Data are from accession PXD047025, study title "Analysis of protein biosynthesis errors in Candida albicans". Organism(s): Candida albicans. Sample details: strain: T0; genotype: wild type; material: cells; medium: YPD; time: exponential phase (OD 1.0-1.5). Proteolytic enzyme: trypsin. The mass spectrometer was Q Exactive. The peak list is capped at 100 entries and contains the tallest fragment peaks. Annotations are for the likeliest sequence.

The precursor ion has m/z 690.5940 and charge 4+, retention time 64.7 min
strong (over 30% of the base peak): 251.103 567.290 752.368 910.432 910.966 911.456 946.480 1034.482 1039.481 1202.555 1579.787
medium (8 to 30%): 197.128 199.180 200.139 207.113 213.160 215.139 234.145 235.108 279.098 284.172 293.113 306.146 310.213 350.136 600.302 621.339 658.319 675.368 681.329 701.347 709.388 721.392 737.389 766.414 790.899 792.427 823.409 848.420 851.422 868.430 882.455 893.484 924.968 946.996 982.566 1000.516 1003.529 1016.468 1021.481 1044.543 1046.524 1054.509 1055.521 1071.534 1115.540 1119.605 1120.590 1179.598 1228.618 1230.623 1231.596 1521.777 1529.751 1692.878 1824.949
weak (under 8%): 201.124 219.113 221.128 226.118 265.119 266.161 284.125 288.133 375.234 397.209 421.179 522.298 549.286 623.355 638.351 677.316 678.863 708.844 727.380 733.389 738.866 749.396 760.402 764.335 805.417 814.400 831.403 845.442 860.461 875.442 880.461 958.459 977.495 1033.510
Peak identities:
- 284.172: y2
- 567.290: y5
- 681.329: y6
- 752.368: y7
- 823.409: y8
- 910.432: y9
- 1039.481: y10
- 1202.555: y11
- 658.319: y12++
- 708.844: y13++
- 1529.751: y14
- 677.316: b6
- 1034.482: b9
- 266.161: y2-H2O
- 549.286: y5-H2O
- 1021.481: y10-H2O
- 1033.510: y19-NH3++
- 1016.468: b9-H2O
- 306.146: a3
- 284.125: internal PAD
- 310.213: internal PVI
Rank 1: GEFTELNKDPVITLYESAANPADHK, probability 0.99
Mods: none
Share of listed intensity explained: 28%
Cleavages seen: 13 of 24
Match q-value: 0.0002
Protein match: PITH domain-containing protein (CAALFM_C203260WA, Q5AH92)
Residues: 198-222
Protein's organism: Candida albicans
Order not shown by the fragments: G1-L6, N7-D9, P10-V11, P21-D23, H24-K25